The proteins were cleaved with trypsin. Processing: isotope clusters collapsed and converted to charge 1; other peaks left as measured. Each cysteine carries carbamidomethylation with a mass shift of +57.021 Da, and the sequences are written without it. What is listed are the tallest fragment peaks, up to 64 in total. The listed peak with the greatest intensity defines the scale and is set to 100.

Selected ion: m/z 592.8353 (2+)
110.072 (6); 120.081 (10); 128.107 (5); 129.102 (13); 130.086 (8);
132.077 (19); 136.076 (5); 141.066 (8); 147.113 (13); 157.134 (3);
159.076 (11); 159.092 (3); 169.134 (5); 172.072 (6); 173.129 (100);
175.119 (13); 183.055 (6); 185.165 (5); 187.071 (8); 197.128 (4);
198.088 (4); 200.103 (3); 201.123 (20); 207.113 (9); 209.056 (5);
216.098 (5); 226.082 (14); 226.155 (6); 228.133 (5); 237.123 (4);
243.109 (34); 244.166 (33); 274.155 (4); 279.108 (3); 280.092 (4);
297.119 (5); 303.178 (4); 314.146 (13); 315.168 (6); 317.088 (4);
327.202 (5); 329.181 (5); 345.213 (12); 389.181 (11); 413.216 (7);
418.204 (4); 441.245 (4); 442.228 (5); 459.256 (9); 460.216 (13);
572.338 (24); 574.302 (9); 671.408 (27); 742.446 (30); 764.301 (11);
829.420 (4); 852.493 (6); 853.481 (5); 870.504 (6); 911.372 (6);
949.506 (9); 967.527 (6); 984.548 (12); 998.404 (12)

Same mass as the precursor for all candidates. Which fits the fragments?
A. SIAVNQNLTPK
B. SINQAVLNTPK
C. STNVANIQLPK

Answer: B

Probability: 0.99
Labelled peaks: y1-H2O at 129.10, y1-NH3 at 130.09, y1 at 147.11, a2 at 173.13, int NT-H2O at 198.09, int QA at 200.10, b2 at 201.12, int NT at 216.10, y2-H2O at 226.16, int IN at 228.13, int NQ at 243.11, y2 at 244.17, int NQA at 314.15, b3 at 315.17, y3-H2O at 327.20, int LNT at 329.18, y3 at 345.21, int NQAV at 413.22, y4-H2O at 441.25, y4-NH3 at 442.23, y4 at 459.26, y5 at 572.34, y6 at 671.41, y7 at 742.45, y8-H2O at 852.49, y8-NH3 at 853.48, y8 at 870.50, y9-NH3 at 967.53, y9 at 984.55